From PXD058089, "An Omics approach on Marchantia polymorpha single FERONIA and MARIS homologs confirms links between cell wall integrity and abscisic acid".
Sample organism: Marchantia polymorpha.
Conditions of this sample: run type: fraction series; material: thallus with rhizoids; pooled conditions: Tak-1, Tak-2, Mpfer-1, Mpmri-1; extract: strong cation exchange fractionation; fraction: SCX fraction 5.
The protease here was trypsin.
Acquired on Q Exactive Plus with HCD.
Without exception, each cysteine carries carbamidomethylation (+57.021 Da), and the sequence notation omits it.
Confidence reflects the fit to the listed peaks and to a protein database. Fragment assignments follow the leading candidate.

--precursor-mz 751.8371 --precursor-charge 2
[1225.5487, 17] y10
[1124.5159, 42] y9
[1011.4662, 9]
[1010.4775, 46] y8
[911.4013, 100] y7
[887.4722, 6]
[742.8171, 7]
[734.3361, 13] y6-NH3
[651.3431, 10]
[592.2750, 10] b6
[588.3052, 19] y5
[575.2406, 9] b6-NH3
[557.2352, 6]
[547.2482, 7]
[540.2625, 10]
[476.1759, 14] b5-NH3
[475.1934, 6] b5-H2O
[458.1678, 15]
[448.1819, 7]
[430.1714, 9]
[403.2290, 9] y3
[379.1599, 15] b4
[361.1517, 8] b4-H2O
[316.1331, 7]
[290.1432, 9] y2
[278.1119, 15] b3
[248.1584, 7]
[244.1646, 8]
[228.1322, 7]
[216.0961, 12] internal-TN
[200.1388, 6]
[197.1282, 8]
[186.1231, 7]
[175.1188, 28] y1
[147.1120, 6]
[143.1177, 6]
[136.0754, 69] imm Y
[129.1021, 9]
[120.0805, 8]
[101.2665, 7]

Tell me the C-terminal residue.
Arginine, written R.

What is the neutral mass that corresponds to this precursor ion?
Applying (m/z − 1.00728) × 2 yields 1501.660 Da.

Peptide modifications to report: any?
No reportable modification.

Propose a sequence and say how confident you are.
1) GGYTNVCYNALDR (99%)

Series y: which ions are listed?
y1, y2, y3, y5, y7, y8, y9 and y10.

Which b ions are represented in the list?
b3, b4 and b6.

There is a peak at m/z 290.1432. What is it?
m/z 290.1432 is labelled y2, which refers to the last 2 residues (DR), charge 1+.

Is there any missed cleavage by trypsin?
Zero.